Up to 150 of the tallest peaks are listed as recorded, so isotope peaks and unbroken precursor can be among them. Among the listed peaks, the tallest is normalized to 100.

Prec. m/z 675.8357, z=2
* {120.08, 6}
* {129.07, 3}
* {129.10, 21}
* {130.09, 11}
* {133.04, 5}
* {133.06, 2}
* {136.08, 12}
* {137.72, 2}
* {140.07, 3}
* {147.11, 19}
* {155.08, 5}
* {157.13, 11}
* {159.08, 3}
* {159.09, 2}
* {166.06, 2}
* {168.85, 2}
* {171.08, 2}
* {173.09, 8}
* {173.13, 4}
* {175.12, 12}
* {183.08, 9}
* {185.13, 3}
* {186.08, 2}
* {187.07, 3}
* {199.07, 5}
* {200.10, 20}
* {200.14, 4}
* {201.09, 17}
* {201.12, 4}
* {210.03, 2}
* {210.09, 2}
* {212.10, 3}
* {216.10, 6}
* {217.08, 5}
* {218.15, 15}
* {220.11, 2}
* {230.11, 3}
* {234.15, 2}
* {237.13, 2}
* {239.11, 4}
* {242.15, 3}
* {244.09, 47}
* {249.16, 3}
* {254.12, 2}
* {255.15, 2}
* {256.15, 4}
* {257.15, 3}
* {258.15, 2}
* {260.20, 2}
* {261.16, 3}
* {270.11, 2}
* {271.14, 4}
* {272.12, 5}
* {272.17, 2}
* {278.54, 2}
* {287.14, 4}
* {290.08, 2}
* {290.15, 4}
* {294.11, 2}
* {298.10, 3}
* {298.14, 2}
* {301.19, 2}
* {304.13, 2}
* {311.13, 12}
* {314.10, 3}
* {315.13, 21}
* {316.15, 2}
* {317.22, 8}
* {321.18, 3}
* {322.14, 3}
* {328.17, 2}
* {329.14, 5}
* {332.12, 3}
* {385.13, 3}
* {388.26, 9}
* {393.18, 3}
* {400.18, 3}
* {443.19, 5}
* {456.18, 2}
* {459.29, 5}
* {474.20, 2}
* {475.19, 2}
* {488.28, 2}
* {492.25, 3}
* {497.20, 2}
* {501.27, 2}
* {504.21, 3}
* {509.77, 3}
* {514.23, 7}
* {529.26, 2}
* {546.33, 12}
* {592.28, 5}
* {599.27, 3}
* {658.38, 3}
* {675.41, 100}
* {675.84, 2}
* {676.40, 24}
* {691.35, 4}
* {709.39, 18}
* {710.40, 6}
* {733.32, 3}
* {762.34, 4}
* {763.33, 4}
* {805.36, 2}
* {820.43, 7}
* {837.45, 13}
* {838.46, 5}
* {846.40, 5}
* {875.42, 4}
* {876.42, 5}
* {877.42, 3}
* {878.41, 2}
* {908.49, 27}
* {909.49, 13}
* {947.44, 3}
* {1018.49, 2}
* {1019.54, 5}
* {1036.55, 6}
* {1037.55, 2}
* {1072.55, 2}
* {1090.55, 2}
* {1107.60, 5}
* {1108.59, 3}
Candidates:
1. [Carbamyl]-AEAQAQYSAAVAK - very likely, 90%
Modifications: carbamylation on the N-terminus
Chemical formula: C57H91N17O21
Precursor error: -0.5 ppm
Share of listed intensity explained: 53%
Source protein: Inter-alpha-trypsin inhibitor heavy chain H4 (ITIH4, Q14624)
Residues: 99-111
Protein's organism: Homo sapiens
Order not shown by the fragments: A1-E2
Fragment ions: y_1-H2O = 129.10; y_1-NH3 = 130.09; Imm-Y = 136.08; y_1 = 147.11; internal-SA = 159.08; internal-EA-CO = 173.09; internal-EA-H2O = 183.08; internal-AQ = 200.10; y_2-H2O = 200.14; internal-EA = 201.09; y_2-NH3 = 201.12; internal-SAA-H2O = 212.10; a_2 = 216.10; y_2 = 218.15; internal-SAA = 230.11; internal-AAV = 242.15; b_2 = 244.09; internal-AQA = 271.14; a_3 = 287.14; internal-YSA-H2O = 304.13; internal-EAQ-H2O = 311.13; b_3 = 315.13; y_3 = 317.22; internal-YSA = 322.14; internal-EAQ = 329.14; y_4 = 388.26; internal-YSAA = 393.18; internal-EAQA = 400.18; b_4 = 443.19; y_5 = 459.29; b_5-NH3 = 497.20; y_10-H2O 2+ = 509.77; b_5 = 514.23; y_6 = 546.33; parent 2+ = 675.84; y_7 = 709.39; b_7 = 805.36; y_8-NH3 = 820.43; y_8 = 837.45; y_9 = 908.49; y_9 iso1 = 909.49; y_10-NH3 = 1019.54; y_10 = 1036.55; y_10 iso1 = 1037.55; y_11-NH3 = 1090.55; y_11 = 1107.60

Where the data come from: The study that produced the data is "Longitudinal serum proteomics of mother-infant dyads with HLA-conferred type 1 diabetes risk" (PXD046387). The sample under study is from Homo sapiens. Sample conditions: material: serum; clinical group: HLA-conferred type 1 diabetes risk; time: time of delivery. Cleaved with trypsin. How were the spectra acquired? On Q Exactive HF, using HCD.